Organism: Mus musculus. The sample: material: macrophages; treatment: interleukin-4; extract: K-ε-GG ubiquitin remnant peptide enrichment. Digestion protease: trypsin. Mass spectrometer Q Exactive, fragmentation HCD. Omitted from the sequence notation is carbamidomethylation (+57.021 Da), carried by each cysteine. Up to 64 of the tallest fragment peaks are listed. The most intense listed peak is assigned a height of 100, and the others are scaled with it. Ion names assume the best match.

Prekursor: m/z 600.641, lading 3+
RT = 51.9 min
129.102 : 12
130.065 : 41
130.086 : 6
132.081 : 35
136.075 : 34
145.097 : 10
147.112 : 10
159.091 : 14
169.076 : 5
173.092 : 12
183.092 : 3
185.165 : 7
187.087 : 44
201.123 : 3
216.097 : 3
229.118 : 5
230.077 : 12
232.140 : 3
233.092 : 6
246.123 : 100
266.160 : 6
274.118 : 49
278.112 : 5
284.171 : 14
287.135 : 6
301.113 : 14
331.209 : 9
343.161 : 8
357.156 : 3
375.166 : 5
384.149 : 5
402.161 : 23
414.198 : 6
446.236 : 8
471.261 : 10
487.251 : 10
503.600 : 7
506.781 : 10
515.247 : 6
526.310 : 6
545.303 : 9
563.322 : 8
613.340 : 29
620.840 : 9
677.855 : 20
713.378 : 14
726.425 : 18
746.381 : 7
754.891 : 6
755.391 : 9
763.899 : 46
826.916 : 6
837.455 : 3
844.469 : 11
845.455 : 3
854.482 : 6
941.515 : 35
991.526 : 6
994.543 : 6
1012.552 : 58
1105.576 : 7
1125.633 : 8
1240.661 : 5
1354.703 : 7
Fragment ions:
| m/z | ion |
|---|---|
| 147.112 | y1+ +K |
| 284.171 | y2+ +H |
| 526.310 | y3+ +K[+114.0429] |
| 613.340 | y4+ +S |
| 726.425 | y5+ +I |
| 854.482 | y6+ +Q |
| 941.515 | y7+ +S |
| 471.261 | y7++ |
| 1012.552 | y8+ +A |
| 506.781 | y8++ |
| 1125.633 | y9+ +I |
| 563.322 | y9++ |
| 1240.661 | y10+ +D |
| 620.840 | y10++ |
| 1354.703 | y11+ +N |
| 677.855 | y11++ |
| 713.378 | y12++ +A |
| 763.899 | y13++ +T |
| 274.118 | b2+ +SW |
| 375.166 | b3+ +T |
| 129.102 | y1-H2O+ |
| 130.086 | y1-NH3+ |
| 266.160 | y2-H2O+ |
| 837.455 | y6-NH3+ |
| 994.543 | y8-H2O+ |
| 754.891 | y13-H2O++ |
| 755.391 | y13-NH3++ |
| 357.156 | b3-H2O+ |
| 246.123 | a2+ |
| 145.097 | int. TA-CO |
| 173.092 | int. TA |
| 201.123 | int. IS |
| 216.097 | int. SQ |
| 229.118 | int. DI |
| 230.077 | int. ND |
| 287.135 | int. TAN |
| 301.113 | int. AND |
| 343.161 | int. NDI |
| 402.161 | int. TAND |
| 414.198 | int. ANDI |
| 159.091 | imm(W) |
Proposed sequence: SWTANDIASQISK[+114.0429]HK [99%]
Modified residues: a diglycine remnant of ubiquitin on K13 | Calculated mass: 1798.8962 Da | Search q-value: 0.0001 | Organism: Mus musculus | Neutral mass: 1798.901 Da | Order not shown by the fragments: S1-W2